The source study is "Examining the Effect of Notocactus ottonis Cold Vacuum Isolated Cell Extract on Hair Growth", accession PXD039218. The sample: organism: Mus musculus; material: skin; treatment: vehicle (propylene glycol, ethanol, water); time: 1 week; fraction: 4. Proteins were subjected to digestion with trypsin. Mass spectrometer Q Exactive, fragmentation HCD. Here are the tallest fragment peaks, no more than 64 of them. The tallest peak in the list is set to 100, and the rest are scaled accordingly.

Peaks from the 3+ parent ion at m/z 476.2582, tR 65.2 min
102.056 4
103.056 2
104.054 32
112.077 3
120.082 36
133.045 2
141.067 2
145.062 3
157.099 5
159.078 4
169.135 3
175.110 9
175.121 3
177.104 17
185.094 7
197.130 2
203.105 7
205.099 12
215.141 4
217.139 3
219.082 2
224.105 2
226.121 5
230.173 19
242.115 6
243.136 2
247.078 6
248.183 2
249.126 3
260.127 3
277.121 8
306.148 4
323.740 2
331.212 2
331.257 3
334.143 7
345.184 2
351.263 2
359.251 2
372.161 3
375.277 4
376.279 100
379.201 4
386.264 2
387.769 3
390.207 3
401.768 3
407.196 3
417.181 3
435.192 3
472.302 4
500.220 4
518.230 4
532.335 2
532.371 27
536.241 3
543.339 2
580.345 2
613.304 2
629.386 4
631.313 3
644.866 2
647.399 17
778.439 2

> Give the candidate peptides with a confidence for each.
{"TTGFELMDGVK(+229.16)": "confident"}

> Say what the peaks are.
102.06 is imm E, 104.05 is imm M, 120.08 is imm F, 141.07 is int(TG-H2O), 157.10 is int(GV), 159.08 is int(TG), 175.11 is a2, 177.10 is int(GF-CO), 185.09 is b2-H2O, 203.11 is b2, 205.10 is int(GF), 215.14 is int(EL-CO), 219.08 is int(MD-CO), 230.17 is cleaved tag, 242.12 is b3-H2O, 243.14 is int(EL), 247.08 is int(MD), 249.13 is int(FE-CO), 260.13 is b3, 277.12 is int(FE), 306.15 is int(TGF), 334.14 is int(GFE), 359.25 is y1-NH3, 376.28 is y1, 379.20 is a4, 390.21 is int(FEL), 407.20 is b4, 435.19 is int(TGFE), 518.23 is b5-H2O, 532.37 is y3, 536.24 is b5, 629.39 is y4-H2O, 631.31 is b6-H2O, 647.40 is y4, 778.44 is y5

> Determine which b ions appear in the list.
b2, b3, b4 and b5.

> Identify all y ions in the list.
y1, y3, y4 and y5.